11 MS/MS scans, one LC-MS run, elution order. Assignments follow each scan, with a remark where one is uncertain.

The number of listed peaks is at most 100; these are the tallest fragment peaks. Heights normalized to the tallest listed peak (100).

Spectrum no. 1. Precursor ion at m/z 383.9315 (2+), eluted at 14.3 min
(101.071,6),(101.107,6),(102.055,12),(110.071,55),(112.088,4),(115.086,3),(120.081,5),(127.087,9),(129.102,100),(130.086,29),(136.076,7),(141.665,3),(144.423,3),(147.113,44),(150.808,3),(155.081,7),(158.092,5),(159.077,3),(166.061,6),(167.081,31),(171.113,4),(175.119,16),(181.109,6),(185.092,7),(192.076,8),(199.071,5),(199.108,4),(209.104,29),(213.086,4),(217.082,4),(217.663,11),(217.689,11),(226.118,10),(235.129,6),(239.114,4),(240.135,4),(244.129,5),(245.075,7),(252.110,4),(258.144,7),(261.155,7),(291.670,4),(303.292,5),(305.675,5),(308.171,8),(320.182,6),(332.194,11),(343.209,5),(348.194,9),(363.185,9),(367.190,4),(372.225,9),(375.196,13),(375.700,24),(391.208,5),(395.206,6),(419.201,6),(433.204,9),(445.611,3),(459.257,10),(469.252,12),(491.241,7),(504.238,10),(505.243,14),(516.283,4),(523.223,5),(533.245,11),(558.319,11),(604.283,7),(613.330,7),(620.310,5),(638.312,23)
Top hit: not identified

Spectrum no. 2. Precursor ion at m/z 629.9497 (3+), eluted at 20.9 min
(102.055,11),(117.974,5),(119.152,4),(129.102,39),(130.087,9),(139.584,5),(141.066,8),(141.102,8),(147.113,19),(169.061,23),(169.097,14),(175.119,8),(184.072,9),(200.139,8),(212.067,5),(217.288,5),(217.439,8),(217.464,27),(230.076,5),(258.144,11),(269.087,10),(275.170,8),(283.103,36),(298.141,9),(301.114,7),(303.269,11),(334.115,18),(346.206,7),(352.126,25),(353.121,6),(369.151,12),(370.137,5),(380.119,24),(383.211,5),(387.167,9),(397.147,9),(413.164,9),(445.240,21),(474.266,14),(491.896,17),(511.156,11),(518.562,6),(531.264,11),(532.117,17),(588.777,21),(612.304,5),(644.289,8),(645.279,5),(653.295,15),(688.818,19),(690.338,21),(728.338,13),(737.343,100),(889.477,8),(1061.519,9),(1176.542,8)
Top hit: unidentified

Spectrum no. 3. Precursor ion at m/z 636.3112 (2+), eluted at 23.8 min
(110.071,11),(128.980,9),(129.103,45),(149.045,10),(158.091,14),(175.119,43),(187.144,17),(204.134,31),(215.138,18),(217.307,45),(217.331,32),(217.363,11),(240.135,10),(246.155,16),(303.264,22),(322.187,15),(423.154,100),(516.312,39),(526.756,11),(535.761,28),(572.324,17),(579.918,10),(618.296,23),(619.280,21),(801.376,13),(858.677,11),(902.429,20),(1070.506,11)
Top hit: unidentified

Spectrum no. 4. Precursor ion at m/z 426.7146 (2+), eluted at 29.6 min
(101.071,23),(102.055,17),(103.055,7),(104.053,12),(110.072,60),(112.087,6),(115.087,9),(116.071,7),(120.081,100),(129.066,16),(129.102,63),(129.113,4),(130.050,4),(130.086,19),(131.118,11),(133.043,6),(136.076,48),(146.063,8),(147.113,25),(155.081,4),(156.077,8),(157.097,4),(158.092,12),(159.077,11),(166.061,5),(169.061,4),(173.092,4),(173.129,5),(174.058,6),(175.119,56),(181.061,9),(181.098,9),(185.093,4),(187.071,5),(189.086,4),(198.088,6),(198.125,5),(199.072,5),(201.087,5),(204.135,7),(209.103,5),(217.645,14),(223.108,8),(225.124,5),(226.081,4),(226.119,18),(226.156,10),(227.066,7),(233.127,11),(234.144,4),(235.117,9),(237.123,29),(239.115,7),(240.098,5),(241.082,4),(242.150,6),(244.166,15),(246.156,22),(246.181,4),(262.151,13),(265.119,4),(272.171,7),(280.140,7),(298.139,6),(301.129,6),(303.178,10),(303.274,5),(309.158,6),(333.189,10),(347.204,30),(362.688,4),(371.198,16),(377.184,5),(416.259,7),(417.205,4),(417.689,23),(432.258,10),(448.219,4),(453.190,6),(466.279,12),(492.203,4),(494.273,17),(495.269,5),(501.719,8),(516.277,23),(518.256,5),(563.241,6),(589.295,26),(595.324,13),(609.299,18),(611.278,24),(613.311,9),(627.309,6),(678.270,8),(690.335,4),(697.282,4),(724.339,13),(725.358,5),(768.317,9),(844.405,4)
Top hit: GAEYVSAR (confidence 90%)
Mass error: +1.1 ppm; Matched intensity: 20%; Species: Homo sapiens; Order not fixed by the main ion series: G1-A2
Assigned peaks: 101.071 is a2, 102.055 is immonium E, 112.087 is immonium R-NH3, 129.066 is b2, 129.113 is immonium R, 136.076 is immonium Y, 158.092 is y1-NH3, 175.119 is y1, 240.098 is b3-H2O, 246.156 is y2, 333.189 is y3, 362.688 is y6(2+), 432.258 is y4, 595.324 is y5
Likely interfering peptide: QDDFTAR [z=2] - 347.204 is y3, 494.273 is y4, 609.299 is y5, 678.270 is b6

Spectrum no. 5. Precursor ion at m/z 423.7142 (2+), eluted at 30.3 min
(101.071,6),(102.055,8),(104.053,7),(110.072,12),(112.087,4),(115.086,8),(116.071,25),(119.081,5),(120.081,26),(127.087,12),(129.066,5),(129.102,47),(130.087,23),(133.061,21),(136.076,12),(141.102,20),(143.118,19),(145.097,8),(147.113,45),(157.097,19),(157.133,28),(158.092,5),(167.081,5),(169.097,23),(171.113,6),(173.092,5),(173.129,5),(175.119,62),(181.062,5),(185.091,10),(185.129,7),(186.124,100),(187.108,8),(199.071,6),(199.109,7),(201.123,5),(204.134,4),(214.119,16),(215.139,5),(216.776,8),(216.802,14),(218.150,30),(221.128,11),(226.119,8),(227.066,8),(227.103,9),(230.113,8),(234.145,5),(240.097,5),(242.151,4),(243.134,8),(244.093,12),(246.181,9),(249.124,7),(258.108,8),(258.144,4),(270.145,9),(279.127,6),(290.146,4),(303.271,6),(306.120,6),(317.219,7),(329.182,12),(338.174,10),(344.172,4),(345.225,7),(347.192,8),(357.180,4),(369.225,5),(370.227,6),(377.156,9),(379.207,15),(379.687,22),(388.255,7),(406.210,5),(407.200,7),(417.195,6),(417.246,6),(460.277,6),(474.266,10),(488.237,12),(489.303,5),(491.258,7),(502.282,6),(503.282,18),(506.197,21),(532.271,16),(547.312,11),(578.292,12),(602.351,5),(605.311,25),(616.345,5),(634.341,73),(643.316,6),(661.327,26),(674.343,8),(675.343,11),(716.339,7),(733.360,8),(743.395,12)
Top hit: EDVDAAVK (confidence 90%)
Mass error: +0.9 ppm; Matched intensity: 14%; Species: Homo sapiens; Order not fixed by the main ion series: E1-D2
Assigned peaks: 102.055 is a1, 129.102 is y1-H2O, 130.087 is y1-NH3, 147.113 is y1, 227.066 is b2-H2O, 246.181 is y2, 317.219 is y3, 388.255 is y4, 503.282 is y5, 602.351 is y6

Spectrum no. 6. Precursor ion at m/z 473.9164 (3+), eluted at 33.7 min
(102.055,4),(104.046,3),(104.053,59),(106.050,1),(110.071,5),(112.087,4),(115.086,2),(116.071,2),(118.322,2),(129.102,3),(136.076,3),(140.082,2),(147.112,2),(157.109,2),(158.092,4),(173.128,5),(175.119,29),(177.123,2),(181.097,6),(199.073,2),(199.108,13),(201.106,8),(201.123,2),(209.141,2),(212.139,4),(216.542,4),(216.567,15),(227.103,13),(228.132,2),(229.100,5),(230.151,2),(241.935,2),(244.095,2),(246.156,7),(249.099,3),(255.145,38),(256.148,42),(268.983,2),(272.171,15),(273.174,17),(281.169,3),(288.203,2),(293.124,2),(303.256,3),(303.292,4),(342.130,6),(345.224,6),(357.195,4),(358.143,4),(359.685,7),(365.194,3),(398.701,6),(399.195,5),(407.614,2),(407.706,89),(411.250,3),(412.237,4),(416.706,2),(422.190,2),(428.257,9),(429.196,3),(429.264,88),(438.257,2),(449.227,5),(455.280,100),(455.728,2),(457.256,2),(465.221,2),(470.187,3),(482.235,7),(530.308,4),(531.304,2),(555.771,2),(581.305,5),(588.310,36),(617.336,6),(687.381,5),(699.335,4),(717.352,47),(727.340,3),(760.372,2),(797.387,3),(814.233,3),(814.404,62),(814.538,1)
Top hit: none found
Seems to contain ions of: MPEDQVAR [z=2] - 175.119 is y1, 229.100 is b2, 246.156 is y2, 345.224 is y3, 358.143 is b3, 588.310 is y5, 717.352 is y6, 814.404 is y7

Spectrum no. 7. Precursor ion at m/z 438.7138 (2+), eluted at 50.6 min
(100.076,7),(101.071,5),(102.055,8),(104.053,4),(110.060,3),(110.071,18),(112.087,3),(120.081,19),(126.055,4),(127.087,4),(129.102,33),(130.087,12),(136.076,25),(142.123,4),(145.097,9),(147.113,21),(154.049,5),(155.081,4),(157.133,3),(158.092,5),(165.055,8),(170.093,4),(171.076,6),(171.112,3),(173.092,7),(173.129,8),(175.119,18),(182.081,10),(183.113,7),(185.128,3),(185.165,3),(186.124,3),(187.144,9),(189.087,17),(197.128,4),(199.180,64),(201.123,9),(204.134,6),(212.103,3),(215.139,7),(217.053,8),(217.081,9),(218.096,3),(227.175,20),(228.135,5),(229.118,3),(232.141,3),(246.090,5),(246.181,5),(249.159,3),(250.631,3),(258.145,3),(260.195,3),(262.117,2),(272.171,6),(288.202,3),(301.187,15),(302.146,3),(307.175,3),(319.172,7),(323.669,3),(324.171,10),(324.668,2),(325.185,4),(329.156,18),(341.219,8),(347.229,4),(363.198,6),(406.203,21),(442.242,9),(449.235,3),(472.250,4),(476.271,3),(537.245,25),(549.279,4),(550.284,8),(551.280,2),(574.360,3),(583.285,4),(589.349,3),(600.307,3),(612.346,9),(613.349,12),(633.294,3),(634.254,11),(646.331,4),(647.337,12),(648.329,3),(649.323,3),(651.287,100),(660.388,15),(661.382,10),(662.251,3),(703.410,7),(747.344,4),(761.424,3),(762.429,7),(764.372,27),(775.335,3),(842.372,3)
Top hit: unassigned

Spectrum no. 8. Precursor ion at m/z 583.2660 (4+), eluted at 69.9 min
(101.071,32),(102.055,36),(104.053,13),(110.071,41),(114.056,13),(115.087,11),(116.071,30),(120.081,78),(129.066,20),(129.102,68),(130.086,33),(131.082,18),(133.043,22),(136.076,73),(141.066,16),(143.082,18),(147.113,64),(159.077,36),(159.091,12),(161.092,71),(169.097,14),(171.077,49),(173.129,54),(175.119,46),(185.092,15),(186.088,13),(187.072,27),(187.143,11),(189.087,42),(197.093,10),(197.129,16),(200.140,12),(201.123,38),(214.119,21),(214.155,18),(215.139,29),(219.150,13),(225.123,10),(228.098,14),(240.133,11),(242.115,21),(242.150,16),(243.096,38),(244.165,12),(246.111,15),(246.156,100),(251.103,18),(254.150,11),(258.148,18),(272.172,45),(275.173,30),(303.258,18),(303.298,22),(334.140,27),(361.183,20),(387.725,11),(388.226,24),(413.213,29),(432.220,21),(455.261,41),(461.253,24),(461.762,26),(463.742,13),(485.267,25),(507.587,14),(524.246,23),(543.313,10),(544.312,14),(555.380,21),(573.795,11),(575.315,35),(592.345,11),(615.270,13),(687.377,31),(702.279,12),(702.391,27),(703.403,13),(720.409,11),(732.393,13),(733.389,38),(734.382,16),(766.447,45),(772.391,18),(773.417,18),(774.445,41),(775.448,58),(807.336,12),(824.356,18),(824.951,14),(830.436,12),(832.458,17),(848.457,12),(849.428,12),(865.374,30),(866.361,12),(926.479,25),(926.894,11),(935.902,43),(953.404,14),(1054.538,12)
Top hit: none found

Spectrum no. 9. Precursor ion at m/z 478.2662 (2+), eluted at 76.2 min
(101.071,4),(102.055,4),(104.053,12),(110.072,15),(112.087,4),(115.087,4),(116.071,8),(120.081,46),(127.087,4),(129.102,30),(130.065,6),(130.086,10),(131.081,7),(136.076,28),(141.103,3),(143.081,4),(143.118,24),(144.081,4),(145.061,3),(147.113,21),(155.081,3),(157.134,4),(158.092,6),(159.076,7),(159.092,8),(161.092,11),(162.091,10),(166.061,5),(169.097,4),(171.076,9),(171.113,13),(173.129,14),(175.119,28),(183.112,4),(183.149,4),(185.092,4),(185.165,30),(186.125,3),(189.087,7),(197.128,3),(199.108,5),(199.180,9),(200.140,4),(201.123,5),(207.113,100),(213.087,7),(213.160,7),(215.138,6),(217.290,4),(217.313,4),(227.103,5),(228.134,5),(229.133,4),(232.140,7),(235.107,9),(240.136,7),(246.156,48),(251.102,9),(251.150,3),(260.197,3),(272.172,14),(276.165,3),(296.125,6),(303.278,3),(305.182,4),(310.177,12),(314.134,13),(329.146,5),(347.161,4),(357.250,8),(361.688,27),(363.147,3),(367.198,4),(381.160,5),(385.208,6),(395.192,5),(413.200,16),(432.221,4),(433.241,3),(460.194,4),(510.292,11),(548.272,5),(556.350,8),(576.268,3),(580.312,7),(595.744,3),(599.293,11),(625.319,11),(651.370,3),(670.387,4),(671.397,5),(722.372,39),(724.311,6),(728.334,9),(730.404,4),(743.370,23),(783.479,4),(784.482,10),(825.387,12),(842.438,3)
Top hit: LVYFQGTK (confidence 90%)
Mass error: +0.4 ppm; Matched intensity: 22%; Species: Homo sapiens; Order not fixed by the main ion series: G6-T7
Assigned peaks: 101.071 is immonium Q, 120.081 is immonium F, 129.102 is y1-H2O, 130.086 is y1-NH3, 136.076 is immonium Y, 147.113 is y1, 185.165 is a2, 213.160 is b2, 305.182 is y3, 433.241 is y4, 580.312 is y5, 743.370 is y6, 842.438 is y7

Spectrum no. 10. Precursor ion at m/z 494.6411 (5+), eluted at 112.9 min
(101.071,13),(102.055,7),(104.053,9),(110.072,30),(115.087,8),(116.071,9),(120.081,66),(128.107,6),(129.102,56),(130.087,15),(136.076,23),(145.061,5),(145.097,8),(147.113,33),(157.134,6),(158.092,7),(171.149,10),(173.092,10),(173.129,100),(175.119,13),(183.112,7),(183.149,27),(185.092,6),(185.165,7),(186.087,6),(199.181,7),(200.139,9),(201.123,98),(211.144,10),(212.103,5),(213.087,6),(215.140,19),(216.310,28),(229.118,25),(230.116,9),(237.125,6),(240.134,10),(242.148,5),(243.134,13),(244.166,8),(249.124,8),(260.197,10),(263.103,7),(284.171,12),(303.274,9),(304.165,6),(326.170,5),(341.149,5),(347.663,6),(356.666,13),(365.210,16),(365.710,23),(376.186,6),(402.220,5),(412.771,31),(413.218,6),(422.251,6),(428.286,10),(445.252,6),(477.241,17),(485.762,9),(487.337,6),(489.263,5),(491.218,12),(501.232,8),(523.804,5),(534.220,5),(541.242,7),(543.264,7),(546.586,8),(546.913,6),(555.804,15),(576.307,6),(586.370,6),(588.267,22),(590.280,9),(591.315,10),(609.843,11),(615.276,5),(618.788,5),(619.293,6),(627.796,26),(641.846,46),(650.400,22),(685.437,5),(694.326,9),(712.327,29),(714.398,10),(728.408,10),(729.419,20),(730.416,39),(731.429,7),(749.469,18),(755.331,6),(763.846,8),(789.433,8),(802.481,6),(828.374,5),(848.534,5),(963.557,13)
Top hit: no reliable match

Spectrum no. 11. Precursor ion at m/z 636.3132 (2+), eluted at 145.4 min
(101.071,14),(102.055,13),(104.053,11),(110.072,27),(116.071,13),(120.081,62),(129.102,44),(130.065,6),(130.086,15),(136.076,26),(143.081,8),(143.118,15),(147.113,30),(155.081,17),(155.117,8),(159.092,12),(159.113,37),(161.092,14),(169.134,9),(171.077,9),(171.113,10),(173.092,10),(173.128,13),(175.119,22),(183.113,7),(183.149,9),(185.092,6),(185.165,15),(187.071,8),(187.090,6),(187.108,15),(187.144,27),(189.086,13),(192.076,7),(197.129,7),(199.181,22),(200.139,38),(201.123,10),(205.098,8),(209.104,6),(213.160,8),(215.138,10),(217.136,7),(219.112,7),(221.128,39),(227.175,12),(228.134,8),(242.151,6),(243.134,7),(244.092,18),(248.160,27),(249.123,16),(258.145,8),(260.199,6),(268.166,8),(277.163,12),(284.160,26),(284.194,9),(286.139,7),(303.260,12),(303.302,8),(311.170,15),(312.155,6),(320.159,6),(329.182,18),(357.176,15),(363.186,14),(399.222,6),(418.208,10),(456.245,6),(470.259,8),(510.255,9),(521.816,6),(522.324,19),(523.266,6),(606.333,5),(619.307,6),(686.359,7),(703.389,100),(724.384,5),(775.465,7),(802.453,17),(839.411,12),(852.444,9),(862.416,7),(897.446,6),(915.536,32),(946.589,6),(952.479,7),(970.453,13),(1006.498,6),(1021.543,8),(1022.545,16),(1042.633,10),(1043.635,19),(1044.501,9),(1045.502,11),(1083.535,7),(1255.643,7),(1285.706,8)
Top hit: no peptide assigned

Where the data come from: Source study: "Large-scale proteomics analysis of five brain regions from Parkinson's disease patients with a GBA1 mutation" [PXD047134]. Sample: Homo sapiens. The sample: material: brain tissue; clinical group: control. The digest was prepared with trypsin. The instrument in this experiment was Q Exactive HF; ions were fragmented by HCD.